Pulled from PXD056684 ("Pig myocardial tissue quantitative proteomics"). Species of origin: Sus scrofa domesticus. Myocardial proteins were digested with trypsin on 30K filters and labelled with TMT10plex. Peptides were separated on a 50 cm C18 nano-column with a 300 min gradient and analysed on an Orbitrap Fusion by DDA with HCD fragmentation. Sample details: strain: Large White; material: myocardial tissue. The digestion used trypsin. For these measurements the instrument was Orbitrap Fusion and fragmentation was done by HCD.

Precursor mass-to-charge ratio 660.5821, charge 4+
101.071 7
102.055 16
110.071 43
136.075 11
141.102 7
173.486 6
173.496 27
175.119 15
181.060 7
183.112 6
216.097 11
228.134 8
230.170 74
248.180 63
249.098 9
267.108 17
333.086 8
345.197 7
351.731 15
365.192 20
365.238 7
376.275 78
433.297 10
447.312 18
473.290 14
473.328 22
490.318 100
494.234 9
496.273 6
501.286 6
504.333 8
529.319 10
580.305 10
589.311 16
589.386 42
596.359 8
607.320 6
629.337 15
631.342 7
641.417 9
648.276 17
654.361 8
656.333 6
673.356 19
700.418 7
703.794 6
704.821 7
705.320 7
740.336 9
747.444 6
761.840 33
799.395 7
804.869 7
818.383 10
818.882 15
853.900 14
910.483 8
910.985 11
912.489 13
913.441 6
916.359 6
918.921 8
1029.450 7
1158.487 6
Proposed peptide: VQHELDEAEERADIAESQVNK(tmt), almost certain, 99%
PTMs: a TMT 6/10/11-plex tag on K21; Calculated monoisotopic mass: 2638.3037 Da; Share of listed intensity explained: 54%; Backbone bonds with an ion: 10 of 20; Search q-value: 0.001; Observed mass: 2638.299 Da
Fragment ions: 376.275 y1, 490.318 y2, 589.386 y3, 228.134 b2, 365.192 b3, 494.234 b4, 607.320 b5, 761.840 b13++, 818.383 b14++, 853.900 b15++, 473.290 y2-NH3, 700.418 y4-NH3, 589.311 b5-H2O, 705.320 b6-NH3, 216.097 internal SQ, 249.098 internal HE-H2O, 267.108 internal HE, 101.071 Imm-Q, 102.055 Imm-E, 110.071 Imm-H, 230.170 cleaved tag, 818.882 b14++ isotope